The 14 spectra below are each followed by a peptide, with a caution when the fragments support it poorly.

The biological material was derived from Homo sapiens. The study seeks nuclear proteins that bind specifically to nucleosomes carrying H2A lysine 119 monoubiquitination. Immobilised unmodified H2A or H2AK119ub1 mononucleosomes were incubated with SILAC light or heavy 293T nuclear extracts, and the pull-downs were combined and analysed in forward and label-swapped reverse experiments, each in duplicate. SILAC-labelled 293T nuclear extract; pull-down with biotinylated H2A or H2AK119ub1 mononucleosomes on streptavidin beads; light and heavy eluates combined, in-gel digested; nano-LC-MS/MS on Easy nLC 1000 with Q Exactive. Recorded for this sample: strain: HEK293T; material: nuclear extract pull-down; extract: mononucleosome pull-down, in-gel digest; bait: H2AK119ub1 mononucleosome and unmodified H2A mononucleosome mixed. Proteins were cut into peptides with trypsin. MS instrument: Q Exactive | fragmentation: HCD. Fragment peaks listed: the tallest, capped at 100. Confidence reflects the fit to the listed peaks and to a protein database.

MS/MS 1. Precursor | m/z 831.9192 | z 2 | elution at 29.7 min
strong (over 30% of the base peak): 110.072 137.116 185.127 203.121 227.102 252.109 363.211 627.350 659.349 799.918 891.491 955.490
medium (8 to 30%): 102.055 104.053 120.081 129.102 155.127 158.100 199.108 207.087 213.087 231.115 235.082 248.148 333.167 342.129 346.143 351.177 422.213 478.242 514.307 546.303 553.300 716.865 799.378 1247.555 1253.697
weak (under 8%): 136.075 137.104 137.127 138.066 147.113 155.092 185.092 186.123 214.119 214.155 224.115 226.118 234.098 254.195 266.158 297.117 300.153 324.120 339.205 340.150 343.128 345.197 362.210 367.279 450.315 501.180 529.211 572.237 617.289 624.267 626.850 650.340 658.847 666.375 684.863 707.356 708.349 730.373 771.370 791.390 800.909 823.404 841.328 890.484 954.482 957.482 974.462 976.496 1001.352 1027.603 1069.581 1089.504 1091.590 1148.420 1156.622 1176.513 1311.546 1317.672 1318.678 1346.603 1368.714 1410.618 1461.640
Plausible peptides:
1. MVDPEK[Label:13C(6)15N(2)]PQLGM[Oxidation]IDR[Label:13C(6)15N(4)] 99%
Calculated mass: 1661.8236 Da | Matched intensity: 48%
Fragment annotation:
y8-CH4SO 891.491
y8 955.490
int(PEK[Label:13C(6)15N(2)]) 363.211
a2 203.121
y11-CH4SO(2+) 627.350
y1 185.127
precursor-CH4SO(2+) 799.918
y11(2+) 659.349
int(DPE) 342.129
immonium M 104.053
b3 346.143
y9(2+) 546.303
y8(2+) 478.242
y11-CH4SO 1253.697
b2 231.115
y9-CH4SO(2+) 514.307
immonium E 102.055
y12(2+) 716.865
y9-CH4SO 1027.603
y12-CH4SO(2+) 684.863
y11 isotope 1318.678
b5 572.237
y5 617.289
y9 1091.590
y11 1317.672
y2 300.153
y6 730.373
y6-CH4SO 666.375
b6 708.349
y12-CH4SO 1368.714
int(DPE-H2O) 324.120
y11-H2O(2+) 650.340
precursor-NH3(2+) 823.404

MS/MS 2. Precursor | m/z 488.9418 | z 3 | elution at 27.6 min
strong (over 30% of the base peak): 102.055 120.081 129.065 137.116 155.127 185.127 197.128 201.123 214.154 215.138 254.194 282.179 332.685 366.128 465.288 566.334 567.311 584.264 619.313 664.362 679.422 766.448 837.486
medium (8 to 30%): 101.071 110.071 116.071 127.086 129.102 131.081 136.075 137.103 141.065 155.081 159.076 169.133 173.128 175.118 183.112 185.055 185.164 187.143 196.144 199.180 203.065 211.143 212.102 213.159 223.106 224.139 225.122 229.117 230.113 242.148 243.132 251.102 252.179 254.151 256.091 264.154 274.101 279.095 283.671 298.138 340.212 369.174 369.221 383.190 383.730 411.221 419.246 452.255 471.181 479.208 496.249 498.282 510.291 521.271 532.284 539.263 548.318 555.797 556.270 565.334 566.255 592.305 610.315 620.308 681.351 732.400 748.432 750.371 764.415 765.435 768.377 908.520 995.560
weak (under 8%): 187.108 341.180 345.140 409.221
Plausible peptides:
1. QILDSAASLTGSK[Label:13C(6)15N(2)]R[Label:13C(6)15N(4)] 99%
Calculated mass: 1463.8063 Da | Matched intensity: 28%
Fragment annotation:
y5 566.334
y7 766.448
y4 465.288
y1 185.127
a2 214.154
y6 679.422
y8 837.486
int(DSA-H2O) 256.091
a1 101.071
b6-H2O 610.315
b2-NH3 225.122
int(SAA-H2O) 212.102
int(DSA) 274.101
b2-H2O 224.139
b7-H2O 681.351
y10(2+) 498.282
y5(2+) 283.671
y8(2+) 419.246
y7-H2O 748.432
y5-H2O 548.318
int(SAA) 230.113
b8-H2O 768.377
b2 242.148
y7(2+) 383.730
y9 908.520
y11(2+) 555.797
y6(2+) 340.212
y10 995.560
int(DSAA) 345.140

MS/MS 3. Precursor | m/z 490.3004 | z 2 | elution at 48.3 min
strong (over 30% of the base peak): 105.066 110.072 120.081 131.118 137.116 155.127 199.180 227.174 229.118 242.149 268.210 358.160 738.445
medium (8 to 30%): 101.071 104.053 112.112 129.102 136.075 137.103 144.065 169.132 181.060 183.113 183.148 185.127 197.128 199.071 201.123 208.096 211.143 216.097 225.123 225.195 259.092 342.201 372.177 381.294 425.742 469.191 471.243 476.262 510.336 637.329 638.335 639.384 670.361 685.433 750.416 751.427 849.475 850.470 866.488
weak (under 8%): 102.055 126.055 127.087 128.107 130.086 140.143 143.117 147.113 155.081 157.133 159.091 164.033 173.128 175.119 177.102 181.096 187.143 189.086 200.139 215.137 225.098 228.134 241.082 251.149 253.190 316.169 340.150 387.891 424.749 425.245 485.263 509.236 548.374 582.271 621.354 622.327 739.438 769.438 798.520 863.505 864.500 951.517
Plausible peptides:
1. LQVEELLK[Label:13C(6)15N(2)] 95%
Calculated mass: 978.5841 Da | Matched intensity: 24%
Fragment annotation:
y6 738.445
y1-H2O 137.116
y1 155.127
b2 242.149
y2 268.210
y4 510.336
y5 639.384
b2-NH3 225.123
y7-NH3 849.475
y3 381.294
immonium Q 101.071
immonium E 102.055
y7-H2O(2+) 424.749
b5-NH3 582.271
y7-NH3(2+) 425.245

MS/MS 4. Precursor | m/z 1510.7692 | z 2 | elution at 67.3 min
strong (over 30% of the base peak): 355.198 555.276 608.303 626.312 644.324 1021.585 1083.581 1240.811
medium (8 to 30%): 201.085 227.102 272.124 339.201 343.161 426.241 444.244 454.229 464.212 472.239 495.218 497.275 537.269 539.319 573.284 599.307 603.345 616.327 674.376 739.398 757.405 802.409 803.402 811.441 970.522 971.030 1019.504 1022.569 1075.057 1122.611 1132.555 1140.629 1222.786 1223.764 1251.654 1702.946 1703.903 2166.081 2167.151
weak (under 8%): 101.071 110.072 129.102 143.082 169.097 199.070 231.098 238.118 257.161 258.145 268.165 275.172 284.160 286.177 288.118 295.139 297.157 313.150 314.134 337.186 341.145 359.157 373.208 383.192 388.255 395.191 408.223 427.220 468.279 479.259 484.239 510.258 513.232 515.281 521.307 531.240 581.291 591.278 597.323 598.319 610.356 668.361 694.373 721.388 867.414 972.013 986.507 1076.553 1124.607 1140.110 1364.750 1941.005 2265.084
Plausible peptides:
1. AAESLTAIPEPAS[Phospho]PQLLETPIHASQIQK 90%
Calculated mass: 3019.5267 Da | Matched intensity: 55%
Fragment annotation:
b7-H2O 626.312
b7 644.324
b6-H2O 555.276
y9 1021.585
y20-H3PO4(2+) 1083.581
y15 1702.946
b8-H2O 739.398
b6 573.284
y18-H3PO4(2+) isotope 971.030
y7 811.441
b8 757.405
y6 674.376
y18-H3PO4(2+) 970.522
b5-H2O 454.229
y10 1122.611
y5 603.345
int(PE) 227.102
y20(2+) 1132.555
int(PQL) 339.201
y11 1251.654
a7 616.327
b3 272.124
y18(2+) 1019.504
y19-H2O(2+) 1075.057
a5 444.244
b5 472.239
int(AE) 201.085
b2 143.082
b4-H2O 341.145
y2-NH3 258.145
int(PEPA) 395.191
y17 1941.005
y21-H3PO4(2+) 1140.110
b4 359.157
int(PA) 169.097
y3 388.255
int(LTA-H2O) 268.165
y1-H2O 129.102
int(SLTA) 373.208
y12 1364.750
int(LTA) 286.177
y2 275.172
immonium Q 101.071
immonium H 110.072
y2-H2O 257.161
int(ET) 231.098
int(AES) 288.118

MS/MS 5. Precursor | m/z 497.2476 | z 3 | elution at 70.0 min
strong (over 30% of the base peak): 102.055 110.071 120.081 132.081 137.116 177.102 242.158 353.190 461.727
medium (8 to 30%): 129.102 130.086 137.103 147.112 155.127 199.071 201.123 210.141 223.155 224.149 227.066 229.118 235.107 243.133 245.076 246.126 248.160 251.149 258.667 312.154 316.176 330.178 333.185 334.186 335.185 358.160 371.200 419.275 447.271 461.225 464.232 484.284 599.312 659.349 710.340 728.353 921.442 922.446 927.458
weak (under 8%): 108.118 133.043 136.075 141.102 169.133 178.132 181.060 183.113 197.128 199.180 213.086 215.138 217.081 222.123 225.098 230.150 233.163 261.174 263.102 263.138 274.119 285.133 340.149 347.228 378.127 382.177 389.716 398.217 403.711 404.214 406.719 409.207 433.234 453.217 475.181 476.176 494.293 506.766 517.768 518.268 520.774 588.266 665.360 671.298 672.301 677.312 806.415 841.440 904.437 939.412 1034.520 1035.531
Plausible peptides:
1. [Carbamidomethyl]-FC[Carbamidomethyl]LFHSFFVTK 70%
2. anything else 30%
Fragment annotation:
immonium F 120.081
a1 177.102
immonium H 110.071
y1-H2O 129.102
y1 147.112
y2 248.160
y1-NH3 130.086
y7(2+) 433.234
int(SFF) 382.177
y2-H2O 230.150
y8(2+) 506.766
immonium C(cam) 133.043
y3 347.228
int(LFH) 398.217
y4 494.293

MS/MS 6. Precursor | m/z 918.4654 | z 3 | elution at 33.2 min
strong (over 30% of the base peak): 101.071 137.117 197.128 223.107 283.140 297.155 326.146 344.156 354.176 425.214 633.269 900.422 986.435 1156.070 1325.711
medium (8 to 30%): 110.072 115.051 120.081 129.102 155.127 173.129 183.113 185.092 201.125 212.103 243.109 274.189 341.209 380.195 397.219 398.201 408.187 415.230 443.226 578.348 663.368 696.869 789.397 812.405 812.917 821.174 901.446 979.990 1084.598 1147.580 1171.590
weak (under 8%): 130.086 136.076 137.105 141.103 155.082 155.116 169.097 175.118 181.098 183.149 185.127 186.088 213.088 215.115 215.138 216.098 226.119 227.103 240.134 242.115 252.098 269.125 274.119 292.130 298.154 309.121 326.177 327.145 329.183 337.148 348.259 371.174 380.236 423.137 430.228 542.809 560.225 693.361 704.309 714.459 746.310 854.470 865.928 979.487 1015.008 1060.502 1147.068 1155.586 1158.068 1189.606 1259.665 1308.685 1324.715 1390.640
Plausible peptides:
1. GGQTVPGQAPLC[Carbamidomethyl]FDPGSPASDK[Label:13C(6)15N(2)]TEGK[Label:13C(6)15N(2)]K[Label:13C(6)15N(2)] 90%
Calculated mass: 2752.3552 Da | Matched intensity: 51%
Fragment annotation:
b4-H2O 326.146
y13 1325.711
b5-H2O 425.214
y22(2+) 1156.070
immonium Q 101.071
int(PGQA) 354.176
int(PGQ) 283.140
y1-H2O 137.117
int(QAP) 297.155
b4 344.156
int(PLC[Carbamidomethyl]FD) 633.269
b3 243.109
immonium F 120.081
y1 155.127
y10 1084.598
b5 443.226
a5 415.230
b2 115.051
y22-NH3(2+) 1147.580
y5 578.348
y13(2+) 663.368
y18(2+) isotope 979.990
int(PGS) 242.115
y3 348.259
y6 714.459
y18(2+) 979.487
y13-NH3 1308.685
y19(2+) 1015.008
y22-H2O(2+) 1147.068
y10(2+) 542.809
a3 215.115
int(PLC[Carbamidomethyl]) 371.174
int(QTV) 329.183

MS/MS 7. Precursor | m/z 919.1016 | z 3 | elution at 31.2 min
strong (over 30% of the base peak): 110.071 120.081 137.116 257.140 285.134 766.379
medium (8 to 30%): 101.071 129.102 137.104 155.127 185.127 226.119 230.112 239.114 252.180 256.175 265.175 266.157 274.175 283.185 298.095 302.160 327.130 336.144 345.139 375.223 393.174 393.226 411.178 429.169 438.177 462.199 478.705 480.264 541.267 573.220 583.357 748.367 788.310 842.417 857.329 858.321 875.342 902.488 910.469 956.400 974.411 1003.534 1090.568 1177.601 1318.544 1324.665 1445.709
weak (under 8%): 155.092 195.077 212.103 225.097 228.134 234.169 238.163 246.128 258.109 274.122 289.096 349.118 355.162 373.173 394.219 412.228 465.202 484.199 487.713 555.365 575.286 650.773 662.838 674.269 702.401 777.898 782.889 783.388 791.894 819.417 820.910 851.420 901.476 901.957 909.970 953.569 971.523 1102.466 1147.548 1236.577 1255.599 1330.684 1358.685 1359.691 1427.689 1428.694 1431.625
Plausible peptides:
1. HFC[Carbamidomethyl]QTNSVQTDLFSSTK[Label:13C(6)15N(2)]PQEEQK[Label:13C(6)15N(2)] 99%
Calculated mass: 2754.2890 Da | Matched intensity: 65%
Fragment annotation:
immonium H 110.071
y6 766.379
y1-H2O 137.116
b2 285.134
immonium F 120.081
a2 257.140
b8 974.411
y10 1177.601
immonium Q 101.071
b7-H2O 857.329
b7 875.342
b7(2+) 438.177
b11 1318.544
int(QTD) 345.139
y2-NH3 266.157
b7-H2O(2+) 429.169
y7 902.488
y1 155.127
y11 1324.665
b8-H2O 956.400
int(QTD-H2O) 327.130
y9 1090.568
b6 788.310
b4 573.220
b8-H2O(2+) 478.705
y2 283.185
y8 1003.534
y2-H2O 265.175
int(PQ) 226.119
y4 541.267
int(QT) 230.112
y6-H2O 748.367
b7-NH3 858.321
b9 1102.466
int(PQEE) 484.199
y3-H2O 394.219
int(PQE) 355.162
b5 674.269
int(TK[Label:13C(6)15N(2)]) 238.163
int(C[Carbamidomethyl]Q) 289.096
b12 1431.625
b11-H2O(2+) 650.773
int(QT-H2O) 212.103
int(VQ) 228.134
int(QE) 258.109
y3 412.228
b8(2+) 487.713
y11(2+) 662.838
int(K[Label:13C(6)15N(2)]P) 234.169
y20-NH3(2+) 1147.548

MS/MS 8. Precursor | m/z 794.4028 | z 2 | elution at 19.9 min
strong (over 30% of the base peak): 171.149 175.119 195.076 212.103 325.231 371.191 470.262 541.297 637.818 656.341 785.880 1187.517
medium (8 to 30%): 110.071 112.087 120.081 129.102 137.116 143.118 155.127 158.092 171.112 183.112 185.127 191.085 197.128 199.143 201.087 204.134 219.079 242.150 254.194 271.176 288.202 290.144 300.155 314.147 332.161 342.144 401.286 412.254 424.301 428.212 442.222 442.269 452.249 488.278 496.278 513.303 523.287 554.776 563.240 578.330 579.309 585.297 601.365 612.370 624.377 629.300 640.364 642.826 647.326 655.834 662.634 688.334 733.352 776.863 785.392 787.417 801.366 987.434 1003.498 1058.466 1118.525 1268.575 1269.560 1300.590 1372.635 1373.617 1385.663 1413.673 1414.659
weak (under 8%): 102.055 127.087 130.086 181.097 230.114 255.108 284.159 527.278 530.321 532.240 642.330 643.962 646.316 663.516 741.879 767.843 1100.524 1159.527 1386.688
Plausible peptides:
1. VVDRDSEE[Carbamidomethyl]AEIIR 85%
2. anything else 15%
Calculated mass: 1586.7900 Da | Matched intensity: 38%
Fragment annotation:
y1 175.119
y10(2+) 637.818
b10 1187.517
a2 171.149
precursor-NH3(2+) 785.880
y3 401.286
y8 1003.498
y4-NH3 513.303
b11 1300.590
y9 1118.525
y2-NH3 271.176
b2 199.143
y11-NH3 1372.635
b5 585.297
b12 1413.673
y5 601.365
precursor-H2O(2+) 785.392
y1-NH3 158.092
b8 987.434
b9 1058.466
y2 288.202
y10-NH3(2+) 629.300
immonium R-NH3 112.087
y6 787.417
b7 801.366
y4 530.321
y9-H2O 1100.524
immonium E 102.055

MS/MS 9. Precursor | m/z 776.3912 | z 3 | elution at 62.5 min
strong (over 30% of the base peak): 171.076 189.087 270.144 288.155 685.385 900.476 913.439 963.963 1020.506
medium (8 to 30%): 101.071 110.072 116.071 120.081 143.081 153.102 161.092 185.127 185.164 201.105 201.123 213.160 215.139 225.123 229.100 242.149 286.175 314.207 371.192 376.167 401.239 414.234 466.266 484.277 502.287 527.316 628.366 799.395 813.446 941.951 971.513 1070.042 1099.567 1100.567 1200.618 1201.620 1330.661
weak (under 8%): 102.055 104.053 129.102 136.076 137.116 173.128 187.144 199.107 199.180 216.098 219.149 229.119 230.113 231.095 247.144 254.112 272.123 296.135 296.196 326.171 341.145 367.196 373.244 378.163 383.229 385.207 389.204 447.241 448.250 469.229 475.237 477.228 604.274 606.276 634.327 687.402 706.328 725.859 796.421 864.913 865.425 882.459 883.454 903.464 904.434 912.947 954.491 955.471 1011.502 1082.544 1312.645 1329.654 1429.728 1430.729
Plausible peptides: no peptide assigned

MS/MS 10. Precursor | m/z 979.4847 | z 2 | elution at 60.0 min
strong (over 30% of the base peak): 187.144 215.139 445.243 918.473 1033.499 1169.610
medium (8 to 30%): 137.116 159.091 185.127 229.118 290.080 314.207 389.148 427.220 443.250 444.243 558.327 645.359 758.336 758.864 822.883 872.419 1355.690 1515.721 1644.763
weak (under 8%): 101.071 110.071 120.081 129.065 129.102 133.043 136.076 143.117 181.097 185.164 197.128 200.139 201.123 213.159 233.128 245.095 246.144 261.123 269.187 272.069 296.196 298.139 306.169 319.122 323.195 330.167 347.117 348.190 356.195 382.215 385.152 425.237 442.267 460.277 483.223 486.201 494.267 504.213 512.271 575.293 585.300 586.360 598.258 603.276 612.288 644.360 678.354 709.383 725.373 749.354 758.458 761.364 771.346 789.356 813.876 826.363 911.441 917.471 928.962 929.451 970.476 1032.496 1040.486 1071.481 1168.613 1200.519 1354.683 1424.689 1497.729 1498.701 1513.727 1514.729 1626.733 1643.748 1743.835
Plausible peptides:
1. TLVEC[Carbamidomethyl]WK[Label:13C(6)15N(2)]DC[Carbamidomethyl]LSIPYR[Label:13C(6)15N(4)] 99%
Calculated mass: 1956.9557 Da | Matched intensity: 80%
Fragment annotation:
y3 445.243
b2 215.139
a2 187.144
y8 1033.499
y9 1169.610
y7 918.473
y10 1355.690
y1 185.127
b3 314.207
y5 645.359
y11 1515.721
y12 1644.763
y13(2+) 872.419
int(VEC[Carbamidomethyl]) 389.148
int(VE) 229.118
y4 558.327
y12(2+) 822.883
b4 443.250
int(EC[Carbamidomethyl]) 290.080
immonium W 159.091
int(C[Carbamidomethyl]W-CO) 319.122
int(C[Carbamidomethyl]W) 347.117
int(WK[Label:13C(6)15N(2)]) 323.195
immonium C(cam) 133.043
immonium Y 136.076
y13 1743.835
b8 1040.486
y12-H2O(2+) 813.876
b12 isotope 1514.729
int(LS) 201.123
b5 603.276
y2 348.190
int(PY-CO) 233.128
y10(2+) 678.354
int(PY) 261.123
b12 1513.727
int(LV) 213.159
b9 1200.519
int(LV-CO) 185.164
precursor-H2O(2+) 970.476
b2-H2O 197.128
b3-H2O 296.196
y11-NH3 1498.701
y11-H2O(2+) 749.354
y14(2+) 928.962
a6 761.364
int(EC[Carbamidomethyl]-H2O) 272.069
b6-H2O 771.346
b6 789.356
b4-H2O 425.237
int(C[Carbamidomethyl]WK[Label:13C(6)15N(2)]) 483.223

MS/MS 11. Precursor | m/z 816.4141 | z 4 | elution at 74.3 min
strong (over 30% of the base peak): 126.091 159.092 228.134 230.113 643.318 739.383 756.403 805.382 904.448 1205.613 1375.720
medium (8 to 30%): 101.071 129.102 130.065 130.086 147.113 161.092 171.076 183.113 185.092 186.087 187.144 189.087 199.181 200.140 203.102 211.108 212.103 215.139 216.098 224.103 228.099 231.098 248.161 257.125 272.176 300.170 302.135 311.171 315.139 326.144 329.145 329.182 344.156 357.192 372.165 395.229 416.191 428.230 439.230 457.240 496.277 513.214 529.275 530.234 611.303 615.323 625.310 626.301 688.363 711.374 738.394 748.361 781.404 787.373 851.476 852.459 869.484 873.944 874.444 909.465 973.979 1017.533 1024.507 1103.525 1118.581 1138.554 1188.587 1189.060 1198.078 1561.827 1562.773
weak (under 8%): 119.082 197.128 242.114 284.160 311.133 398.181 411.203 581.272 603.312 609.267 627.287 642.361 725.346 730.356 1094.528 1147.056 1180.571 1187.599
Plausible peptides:
1. INTQWLLTSGTTEANAWK[Acetyl]STLVGHDTFTK 90%
Calculated mass: 3261.6306 Da | Matched intensity: 86%
Fragment annotation:
y7 805.382
y11 1205.613
immonium W 159.092
b2 228.134
immonium K(ac)-NH3 126.091
y8 904.448
b5 643.318
y12 1375.720
b6 756.403
b6-NH3 739.383
int(TQ) 230.113
y4 496.277
y10 1118.581
y9 1017.533
y13(2+) 781.404
y5 611.303
b3 329.182
int(WL) 300.170
y2 248.161
b6-H2O 738.394
int(NTQW) 530.234
y16(2+) 909.465
y6 748.361
int(WL-CO) 272.176
b2-NH3 211.108
int(NTQ) 344.156
int(TQW) 416.191
immonium Q 101.071
int(QWL) 428.230
int(AN) 186.087
int(TT) 203.102
y15(2+) isotope 874.444
int(NT) 216.098
int(TS-H2O) 171.076
int(TE) 231.098
b3-H2O 311.171
b7 869.484
y3 395.229
y1 147.113
int(WK[Acetyl]) 357.192
y1-NH3 130.086
int(NTQ-H2O) 326.144
y18(2+) 1024.507
int(LT) 215.139
y12(2+) 688.363
y15(2+) 873.944
int(TT-H2O) 185.092
b5-H2O 625.310
b4 457.240
b4-H2O 439.230
int(ANA) 257.125
y11-NH3 1188.587
y21-NH3(2+) 1138.554
y1-H2O 129.102
int(TQ-H2O) 212.103
y17(2+) 973.979
int(TS-CO) 161.092
a2 200.140
b7-NH3 852.459
y22-NH3(2+) 1189.060
a5 615.323
int(TEA) 302.135
int(TQWL) 529.275
int(NAW) 372.165
y7-H2O 787.373
int(TS) 189.087
b7-H2O 851.476
int(LT-CO) 187.144
y21(2+) 1147.056
int(LT-H2O) 197.128
y6-H2O 730.356
y11-H2O 1187.599
y20-H2O(2+) 1094.528
int(TQW-H2O) 398.181
y11(2+) 603.312

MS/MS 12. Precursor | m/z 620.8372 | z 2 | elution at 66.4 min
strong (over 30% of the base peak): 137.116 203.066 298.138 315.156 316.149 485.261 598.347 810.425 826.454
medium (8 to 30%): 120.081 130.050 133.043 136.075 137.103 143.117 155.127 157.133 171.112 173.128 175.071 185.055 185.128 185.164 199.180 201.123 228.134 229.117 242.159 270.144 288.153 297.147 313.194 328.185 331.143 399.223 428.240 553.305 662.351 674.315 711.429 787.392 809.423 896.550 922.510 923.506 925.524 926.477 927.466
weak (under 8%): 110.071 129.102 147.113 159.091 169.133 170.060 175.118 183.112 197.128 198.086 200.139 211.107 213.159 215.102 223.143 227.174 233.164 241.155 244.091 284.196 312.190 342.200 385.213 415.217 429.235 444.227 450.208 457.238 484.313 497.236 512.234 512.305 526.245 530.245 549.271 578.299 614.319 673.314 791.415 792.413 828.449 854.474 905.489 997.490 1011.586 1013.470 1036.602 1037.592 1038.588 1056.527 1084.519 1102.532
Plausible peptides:
1. DSLVDIIGIC[Carbamidomethyl]K[Label:13C(6)15N(2)] 99%
Calculated mass: 1239.6624 Da | Matched intensity: 63%
Fragment annotation:
b3-H2O 298.138
y2 315.156
y4 485.261
b3 316.149
y7 826.454
b2 203.066
y5 598.347
y1-H2O 137.116
y1 155.127
a2 175.071
y7-NH3 809.423
int(DIIG) 399.223
y8 925.524
y6 711.429
int(LV-CO) 185.164
int(II-CO) 199.180
int(LVD) 328.185
int(SL) 201.123
immonium C(cam) 133.043
b2-H2O 185.055
int(DI) 229.117
y3 428.240
y2-H2O 297.147
int(GIC[Carbamidomethyl]) 331.143
int(SL-CO) 173.128
int(IG-CO) 143.117
a3 288.153
int(IG) 171.112
b4 415.217
int(II) 227.174
int(IIG) 284.196
int(DII) 342.200
int(LV) 213.159
b5 530.245
int(VD) 215.102
int(SL-H2O) 183.112
b5-H2O 512.234
int(IGIC[Carbamidomethyl]) 444.227

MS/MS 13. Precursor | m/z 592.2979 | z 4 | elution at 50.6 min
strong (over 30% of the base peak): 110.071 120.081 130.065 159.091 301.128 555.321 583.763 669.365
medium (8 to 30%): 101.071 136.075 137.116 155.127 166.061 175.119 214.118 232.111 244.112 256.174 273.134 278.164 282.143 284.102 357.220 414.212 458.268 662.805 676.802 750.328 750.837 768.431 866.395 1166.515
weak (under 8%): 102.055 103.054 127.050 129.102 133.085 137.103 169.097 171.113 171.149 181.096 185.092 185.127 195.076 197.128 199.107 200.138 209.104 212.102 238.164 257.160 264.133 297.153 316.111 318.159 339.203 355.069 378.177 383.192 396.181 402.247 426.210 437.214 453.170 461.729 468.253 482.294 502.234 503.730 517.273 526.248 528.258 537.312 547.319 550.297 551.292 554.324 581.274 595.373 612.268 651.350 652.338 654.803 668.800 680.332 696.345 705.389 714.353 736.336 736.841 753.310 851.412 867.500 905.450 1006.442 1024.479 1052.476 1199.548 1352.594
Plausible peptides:
1. YHINSVHAEDWFVVNPTTTK[Label:13C(6)15N(2)] 99%
Calculated mass: 2365.1582 Da | Matched intensity: 66%
Fragment annotation:
immonium F 120.081
y5 555.321
b2 301.128
b10(2+) 583.763
immonium W 159.091
immonium H 110.071
y6 669.365
y7 768.431
b11(2+) 676.802
y3 357.220
b3 414.212
b10 1166.515
int(VN) 214.118
immonium Y 136.075
a2 273.134
y1-H2O 137.116
y2 256.174
y5(2+) 278.164
y1 155.127
y4 458.268
b12(2+) 750.328
y5-H2O 537.312
b7(2+) 426.210
b9(2+) 526.248
int(PT) 199.107
b6 714.353
b6-H2O 696.345
int(VHAE) 437.214
int(NP) 212.102
b8(2+) 461.729
int(HAED) 453.170
y8 867.500
int(PT-H2O) 181.096
y6-NH3 652.338
b7 851.412
int(PT-CO) 171.113
y6-H2O 651.350
int(HA) 209.104
b11 1352.594
b4 528.258
int(AED) 316.111
immonium E 102.055
y2-H2O 238.164

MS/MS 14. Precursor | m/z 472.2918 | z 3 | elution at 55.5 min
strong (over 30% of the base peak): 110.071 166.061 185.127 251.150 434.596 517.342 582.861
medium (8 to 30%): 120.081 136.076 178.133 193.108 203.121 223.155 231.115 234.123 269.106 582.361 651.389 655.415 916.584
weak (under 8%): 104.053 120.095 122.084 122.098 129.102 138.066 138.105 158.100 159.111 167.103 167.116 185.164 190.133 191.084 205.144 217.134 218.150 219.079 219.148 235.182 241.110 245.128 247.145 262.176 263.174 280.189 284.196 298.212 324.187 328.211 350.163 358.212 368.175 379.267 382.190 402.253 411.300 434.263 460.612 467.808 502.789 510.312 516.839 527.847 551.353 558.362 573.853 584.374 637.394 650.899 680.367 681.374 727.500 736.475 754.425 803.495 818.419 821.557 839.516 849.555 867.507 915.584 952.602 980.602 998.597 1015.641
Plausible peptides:
1. LHMVLR[Label:13C(6)15N(4)]PFLLR[Label:13C(6)15N(4)] 99%
Calculated mass: 1413.8546 Da | Matched intensity: 66%
Fragment annotation:
y9(2+) 582.861
immonium H 110.071
y10(3+) 434.596
b2 251.150
y1 185.127
y8(2+) 517.342
y5 655.415
int(MV-CO) 203.121
a2 223.155
y10(2+) 651.389
immonium F 120.081
int(HM) 269.106
int(MV) 231.115
y7(2+) 467.808
immonium M 104.053
int(MVLR[Label:13C(6)15N(4)]) 510.312
y2 298.212
int(PF) 245.128
b3 382.190
int(PFL) 358.212
int(HM-CO) 241.110
int(HMV) 368.175
y1-H2O 167.116
int(VLR[Label:13C(6)15N(4)]) 379.267
int(PF-CO) 217.134
y4 558.362
y5(2+) 328.211
b8(2+) 502.789